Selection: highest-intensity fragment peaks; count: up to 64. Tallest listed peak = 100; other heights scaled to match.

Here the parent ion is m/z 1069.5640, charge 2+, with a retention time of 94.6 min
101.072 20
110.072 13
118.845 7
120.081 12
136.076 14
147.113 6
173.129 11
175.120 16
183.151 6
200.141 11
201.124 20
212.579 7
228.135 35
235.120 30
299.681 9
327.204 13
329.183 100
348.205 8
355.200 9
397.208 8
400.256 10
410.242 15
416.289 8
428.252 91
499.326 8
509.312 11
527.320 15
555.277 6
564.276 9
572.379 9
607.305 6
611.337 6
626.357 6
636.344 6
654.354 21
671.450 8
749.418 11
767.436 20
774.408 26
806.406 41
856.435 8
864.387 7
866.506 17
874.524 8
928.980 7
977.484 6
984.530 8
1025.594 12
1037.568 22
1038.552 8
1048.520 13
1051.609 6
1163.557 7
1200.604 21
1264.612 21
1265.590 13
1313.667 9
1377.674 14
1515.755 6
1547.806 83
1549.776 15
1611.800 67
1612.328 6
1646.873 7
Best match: TVQVVPHITDAIQEWVM[Oxidation]R
Match confidence: secure, 99%
Competing matches: none
PTMs: oxidation on M17
Formula: C95H152N26O28S
Explained intensity: 71%
Cleavages seen: 10 of 17
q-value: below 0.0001
Protein: CTP synthase 1 (CTPS1, P17812)
Protein positions: 110-127
Ion assignments: 329.183 [b3]; 428.252 [b4]; 1547.806 [y13-CH4SO]; 1611.800 [y13]; 806.406 [y13 2+]; 228.135 [int(VQ)]; 235.120 [int(PH)]; 774.408 [y13-CH4SO 2+]; 1037.568 [precursor-CH4SO 2+]; 1264.612 [y10]; 1200.604 [y10-CH4SO]; 201.124 [b2]; 101.072 [immonium Q]; 175.120 [y1]; 410.242 [b4-H2O]; 527.320 [b5]; 327.204 [int(VQV)]; 110.072 [immonium H]; 1048.520 [y8]; 200.141 [int(VQ-CO)]; 173.129 [a2]; 509.312 [b5-H2O]; 400.256 [a4]; 564.276 [int(PHITD)]; 874.524 [b8]; 984.530 [y8-CH4SO]; 348.205 [int(PHI)]; 499.326 [a5]; 1646.873 [y14-CH4SO]; 1163.557 [y9]; 607.305 [y4]; 977.484 [y7]

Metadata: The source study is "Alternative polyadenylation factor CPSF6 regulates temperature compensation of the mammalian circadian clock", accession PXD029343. Organism: Homo sapiens. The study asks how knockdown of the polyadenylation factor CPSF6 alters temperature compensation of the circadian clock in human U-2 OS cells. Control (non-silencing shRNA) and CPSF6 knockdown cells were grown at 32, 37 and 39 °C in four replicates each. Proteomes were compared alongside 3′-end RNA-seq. Digest: trypsin. Instrument used: Q Exactive HF. Fragmentation used: HCD.